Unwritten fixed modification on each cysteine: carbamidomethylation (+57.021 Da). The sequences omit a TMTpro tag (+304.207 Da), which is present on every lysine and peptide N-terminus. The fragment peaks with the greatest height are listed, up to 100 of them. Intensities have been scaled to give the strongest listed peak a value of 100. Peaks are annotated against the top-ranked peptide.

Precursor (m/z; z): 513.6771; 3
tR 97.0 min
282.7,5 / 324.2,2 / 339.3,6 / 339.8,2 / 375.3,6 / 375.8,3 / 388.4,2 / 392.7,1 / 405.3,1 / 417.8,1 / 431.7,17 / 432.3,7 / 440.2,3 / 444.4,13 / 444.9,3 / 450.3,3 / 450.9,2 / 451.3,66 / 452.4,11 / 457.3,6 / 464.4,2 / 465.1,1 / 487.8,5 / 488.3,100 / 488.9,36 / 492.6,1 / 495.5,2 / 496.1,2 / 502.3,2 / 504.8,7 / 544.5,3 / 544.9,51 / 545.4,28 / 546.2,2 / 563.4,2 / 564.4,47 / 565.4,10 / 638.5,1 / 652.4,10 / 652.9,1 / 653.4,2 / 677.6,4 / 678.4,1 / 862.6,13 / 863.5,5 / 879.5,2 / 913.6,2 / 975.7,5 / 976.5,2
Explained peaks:
- 282.7: y2²⁺
- 339.3: y3²⁺
- 375.3: b4²⁺
- 431.7: b5²⁺
- 444.4: y5²⁺
- 451.3: y1
- 452.4: y1 iso1
- 488.3: b6²⁺
- 544.9: b7²⁺
- 564.4: y2
- 565.4: y2 iso1
- 652.4: b3
- 677.6: y3
- 678.4: y3 iso1
- 862.6: b5
- 863.5: b5 iso1
- 975.7: b6
- 976.5: b6 iso1
Best match: YALPLLIK
Probability: 75%

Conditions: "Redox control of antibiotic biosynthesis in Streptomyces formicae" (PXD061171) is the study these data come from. Species sampled: Streptomyces formicae. Sample details: material: whole-cell biomass; medium: SFM agar; time: 5 days growth. The protease here was trypsin. The peptide ions were fragmented by CID; the mass spectrometer was Orbitrap Eclipse. Low-resolution MS/MS; allow 0.5 m/z on fragment masses.